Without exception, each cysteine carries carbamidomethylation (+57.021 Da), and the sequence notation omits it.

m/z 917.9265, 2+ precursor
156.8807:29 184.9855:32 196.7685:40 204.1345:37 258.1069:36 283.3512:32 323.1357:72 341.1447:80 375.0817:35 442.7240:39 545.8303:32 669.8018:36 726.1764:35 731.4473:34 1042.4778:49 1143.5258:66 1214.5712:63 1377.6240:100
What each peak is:
  1377.6240 y13
  341.1447 b4-H2O
  1143.5258 y11
  1214.5712 y12
  1042.4778 y10
  204.1345 y2
  258.1069 b3
Best hit: EGATVYATGTHAEVEDGK
Confidence: 90%
Also possible: n/a
Modified residues: none
Formula: C77H119N21O31
Share of listed intensity explained: 51%

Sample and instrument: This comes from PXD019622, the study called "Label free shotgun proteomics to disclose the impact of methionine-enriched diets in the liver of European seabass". Sample species: Dicentrarchus labrax. Sample conditions: material: liver; time: 85 days of feeding. Proteins were subjected to digestion with trypsin. Analysis was carried out on Q Exactive.